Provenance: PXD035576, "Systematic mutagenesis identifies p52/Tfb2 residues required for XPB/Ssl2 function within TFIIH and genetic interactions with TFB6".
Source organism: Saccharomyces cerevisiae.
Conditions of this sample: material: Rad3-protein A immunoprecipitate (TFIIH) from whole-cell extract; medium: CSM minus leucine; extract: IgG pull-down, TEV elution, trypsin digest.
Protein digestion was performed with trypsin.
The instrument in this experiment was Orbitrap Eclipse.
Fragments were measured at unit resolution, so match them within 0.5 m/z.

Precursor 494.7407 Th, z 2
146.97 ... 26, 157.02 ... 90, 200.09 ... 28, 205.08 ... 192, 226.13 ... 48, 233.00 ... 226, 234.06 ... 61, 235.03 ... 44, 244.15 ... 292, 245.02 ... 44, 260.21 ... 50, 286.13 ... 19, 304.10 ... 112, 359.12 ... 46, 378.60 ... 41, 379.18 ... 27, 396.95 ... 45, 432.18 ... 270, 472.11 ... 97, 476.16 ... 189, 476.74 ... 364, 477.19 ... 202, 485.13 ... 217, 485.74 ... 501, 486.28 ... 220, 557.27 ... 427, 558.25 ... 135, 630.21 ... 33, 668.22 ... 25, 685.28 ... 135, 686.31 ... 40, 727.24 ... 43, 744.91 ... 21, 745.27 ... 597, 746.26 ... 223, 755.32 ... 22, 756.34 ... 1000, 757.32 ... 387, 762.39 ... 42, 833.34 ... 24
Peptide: TMAQPTDPK [0.99]
Modified residues: none
Molecular formula: C41H69N11O15S
Calculated mass: 987.4695 Da
Mass error: -2.7 ppm
Intensity explained: 73%
Bonds covered: 6 of 8
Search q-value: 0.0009
Source protein: General transcription and DNA repair factor IIH helicase subunit XPD/RAD3 (RAD3, P06839)
Residues whose order the peaks leave open: T1-M2, P5-T6
Fragment annotation:
| m/z | ion |
|---|---|
| 146.97 | y1 |
| 244.15 | y2 |
| 359.12 | y3 |
| 557.27 | y5 |
| 685.28 | y6 |
| 756.34 | y7 |
| 378.60 | y7++ |
| 233.00 | b2 |
| 304.10 | b3 |
| 432.18 | b4 |
| 630.21 | b6 |
| 745.27 | b7 |
| 226.13 | y2-H2O |
| 668.22 | y6-NH3 |
| 286.13 | b3-H2O |
| 727.24 | b7-H2O |
| 205.08 | a2 |
| 485.74 | prec-H2O++ |
| 558.25 | y5 13C |
| 686.31 | y6 13C |
| 746.26 | b7 13C |
| 757.32 | y7 13C |